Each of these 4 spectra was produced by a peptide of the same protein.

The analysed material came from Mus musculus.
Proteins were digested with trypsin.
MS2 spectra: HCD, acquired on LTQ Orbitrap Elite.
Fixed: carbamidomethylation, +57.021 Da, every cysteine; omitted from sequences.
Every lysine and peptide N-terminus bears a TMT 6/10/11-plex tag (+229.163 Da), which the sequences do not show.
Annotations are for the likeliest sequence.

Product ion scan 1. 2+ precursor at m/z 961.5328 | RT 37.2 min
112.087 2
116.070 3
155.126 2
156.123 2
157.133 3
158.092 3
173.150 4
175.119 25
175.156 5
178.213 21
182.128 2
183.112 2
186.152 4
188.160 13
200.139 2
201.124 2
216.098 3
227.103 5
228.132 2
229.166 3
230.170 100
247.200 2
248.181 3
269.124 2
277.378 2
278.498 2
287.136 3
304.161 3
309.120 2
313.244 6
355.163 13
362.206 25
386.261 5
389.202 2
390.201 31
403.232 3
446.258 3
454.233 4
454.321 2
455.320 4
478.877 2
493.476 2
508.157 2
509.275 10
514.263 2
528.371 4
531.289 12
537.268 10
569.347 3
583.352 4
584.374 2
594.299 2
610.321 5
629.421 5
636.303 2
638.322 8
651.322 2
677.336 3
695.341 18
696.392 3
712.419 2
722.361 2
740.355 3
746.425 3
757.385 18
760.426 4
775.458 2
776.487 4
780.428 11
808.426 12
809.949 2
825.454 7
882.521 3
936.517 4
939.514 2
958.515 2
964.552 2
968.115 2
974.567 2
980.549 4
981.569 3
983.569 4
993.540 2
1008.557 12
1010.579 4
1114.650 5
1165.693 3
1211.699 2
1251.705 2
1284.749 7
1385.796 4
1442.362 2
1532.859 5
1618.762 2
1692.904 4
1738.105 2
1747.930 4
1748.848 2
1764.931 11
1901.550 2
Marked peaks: 175.119: y1 +R; 304.161: y2 +E; 403.232: y3 +V; 531.289: y4 +Q; 757.385: y6 +PE; 1114.650: y7 +K; 1284.749: y9 +GL; 1385.796: y10 +T; 1532.859: y11 +F; 390.201: b1 +C; 537.268: b2 +F; 638.322: b3 +T; 695.341: b4 +G; 808.426: b5 +L; 1165.693: b6 +K; 583.352: b6++; 696.392: b8++ +PE; 760.426: b9++ +Q; 809.949: b10++ +V; 1747.930: b11 +E; 158.092: y1-NH3; 287.136: y2-NH3; 514.263: y4-NH3; 740.355: y6-NH3; 677.336: b4-H2O; 362.206: a1; 509.275: a2; 610.321: a3; 780.428: a5; 355.163: internal PEQ; 454.233: internal PEQV; 528.371: internal GLK; 629.421: internal TGLK; 712.419: internal KPEQ; 112.087: imm R-NH3; 230.170: whole tag
Top hit: CFTGLKPEQVER (confident)

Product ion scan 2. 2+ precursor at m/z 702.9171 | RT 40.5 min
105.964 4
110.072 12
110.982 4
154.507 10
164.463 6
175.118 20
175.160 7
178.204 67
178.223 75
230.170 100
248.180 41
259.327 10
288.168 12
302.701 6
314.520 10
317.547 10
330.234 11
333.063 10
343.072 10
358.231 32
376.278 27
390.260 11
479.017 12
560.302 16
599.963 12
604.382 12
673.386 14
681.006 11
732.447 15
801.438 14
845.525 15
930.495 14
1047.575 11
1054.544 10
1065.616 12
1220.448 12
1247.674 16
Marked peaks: 376.278: y1 +K; 604.382: y3 +EV; 732.447: y4 +Q; 845.525: y5 +L; 358.231: b1 +Q; 560.302: b2 +W(ox); 673.386: b3 +L; 801.438: b4 +Q; 930.495: b5 +E; 330.234: a1; 230.170: whole tag
Top hit: QW(ox)LQEVK (fairly confident)

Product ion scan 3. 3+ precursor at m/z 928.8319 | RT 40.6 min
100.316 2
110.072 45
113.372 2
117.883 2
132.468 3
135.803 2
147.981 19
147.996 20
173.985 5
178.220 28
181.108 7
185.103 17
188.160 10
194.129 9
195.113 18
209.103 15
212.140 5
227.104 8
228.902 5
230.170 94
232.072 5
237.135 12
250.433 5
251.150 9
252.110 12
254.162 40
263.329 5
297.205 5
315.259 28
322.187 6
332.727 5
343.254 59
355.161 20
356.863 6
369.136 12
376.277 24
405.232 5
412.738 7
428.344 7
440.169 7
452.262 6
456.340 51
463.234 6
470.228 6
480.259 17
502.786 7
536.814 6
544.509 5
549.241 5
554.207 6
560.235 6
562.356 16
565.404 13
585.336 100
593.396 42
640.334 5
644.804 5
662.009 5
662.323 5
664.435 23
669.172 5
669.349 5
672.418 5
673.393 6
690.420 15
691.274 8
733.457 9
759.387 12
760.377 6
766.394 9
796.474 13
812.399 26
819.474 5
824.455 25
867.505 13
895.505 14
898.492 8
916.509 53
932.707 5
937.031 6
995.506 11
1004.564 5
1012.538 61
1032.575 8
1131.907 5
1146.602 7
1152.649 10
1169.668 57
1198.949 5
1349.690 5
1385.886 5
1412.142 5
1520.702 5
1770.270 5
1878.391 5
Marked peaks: 376.277: y1 +K; 562.356: y2 +W; 690.420: y3 +Q; 916.509: y5 +PE; 536.814: y6++ +R; 1169.668: y7 +P; 585.336: y7++; 343.254: b1 +L; 456.340: b2 +L; 593.396: b3 +H; 297.205: b3++; 664.435: b4 +A; 332.727: b4++; 824.455: b5 +C; 412.738: b5++; 895.505: b6 +A; 1032.575: b7 +H; 1146.602: b8 +N; 673.393: y3-NH3; 898.492: y5-H2O; 1152.649: y7-NH3; 315.259: a1; 428.344: a2; 565.404: a3; 796.474: a5; 867.505: a6; 1004.564: a7; 181.108: internal HA-CO; 209.103: internal HA; 227.104: internal PE; 251.150: internal LH; 252.110: internal HN; 254.162: internal PR; 322.187: internal LHA; 355.161: internal PEQ; 369.136: internal HAC; 440.169: internal HACA; 470.228: internal PTGVD; 480.259: internal PRPE; 110.072: imm H; 230.170: whole tag
Top hit: LLHACAHNPTGVDPRPEQWK (confident)

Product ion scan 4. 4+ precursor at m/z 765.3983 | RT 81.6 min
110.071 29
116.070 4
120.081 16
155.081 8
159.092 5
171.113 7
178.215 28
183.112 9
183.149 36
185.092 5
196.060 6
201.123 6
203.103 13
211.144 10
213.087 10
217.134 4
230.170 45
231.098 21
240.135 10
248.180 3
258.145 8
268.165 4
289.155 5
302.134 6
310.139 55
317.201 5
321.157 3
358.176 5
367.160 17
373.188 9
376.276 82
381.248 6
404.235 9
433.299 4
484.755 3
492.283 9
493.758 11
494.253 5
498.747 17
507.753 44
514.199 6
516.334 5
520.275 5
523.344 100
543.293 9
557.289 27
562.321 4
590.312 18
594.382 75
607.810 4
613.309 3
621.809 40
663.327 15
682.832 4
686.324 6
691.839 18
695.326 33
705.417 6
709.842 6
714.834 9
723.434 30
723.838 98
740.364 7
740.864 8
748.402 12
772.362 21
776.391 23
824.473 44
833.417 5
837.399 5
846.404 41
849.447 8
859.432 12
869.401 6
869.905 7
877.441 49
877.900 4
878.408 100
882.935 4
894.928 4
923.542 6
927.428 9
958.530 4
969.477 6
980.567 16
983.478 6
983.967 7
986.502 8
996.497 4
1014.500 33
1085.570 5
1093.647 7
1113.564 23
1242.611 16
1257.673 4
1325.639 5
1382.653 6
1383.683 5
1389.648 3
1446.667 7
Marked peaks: 376.276: y1 +K; 523.344: y2 +F; 594.382: y3 +A; 824.473: y5 +TE; 923.542: y6 +V; 980.567: y7 +G; 1093.647: y8 +L; 317.201: b1 +S; 404.235: b2 +S; 590.312: b3 +W; 776.391: b4 +W; 877.441: b5 +T; 1014.500: b6 +H; 507.753: b6++; 1113.564: b7 +V; 557.289: b7++; 1242.611: b8 +E; 621.809: b8++; 1389.648: b9 +M(ox); 695.326: b9++; 1446.667: b10 +G; 723.838: b10++; 772.362: b11++ +P; 878.408: b13++ +PD; 983.478: b15++ +PI; 705.417: y4-H2O; 859.432: b5-H2O; 996.497: b6-H2O; 498.747: b6-H2O++; 686.324: b9-H2O++; 714.834: b10-H2O++; 869.401: b13-H2O++; 562.321: a3; 748.402: a4; 849.447: a5; 986.502: a6; 1085.570: a7; 155.081: internal GP; 171.113: internal LG; 183.112: internal VT-H2O; 183.149: internal PI-CO; 185.092: internal PD-CO; 201.123: internal VT; 203.103: internal TE-CO; 211.144: internal PI; 213.087: internal PD; 231.098: internal TE; 240.135: internal GVT-H2O; 258.145: internal GVT; 302.134: internal TEA; 310.139: internal PPD; 367.160: internal GPPD; 381.248: internal PILG; 520.275: internal PPDPI; 110.071: imm H; 120.081: imm F; 159.092: imm W; 230.170: whole tag; 869.905: b13-H2O++ isotope
Top hit: SSWWTHVEM(ox)GPPDPILGVTEAFK (confident)

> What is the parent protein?
Aspartate aminotransferase, mitochondrial (Got2, P05202).

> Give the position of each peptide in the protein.
SSWWTHVEMGPPDPILGVTEAFK (30-52), LLHACAHNPTGVDPRPEQWK (208-227), QWLQEVK (339-345), CFTGLKPEQVER (382-393).

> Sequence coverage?
Out of 430 residues, 62; that is 14%.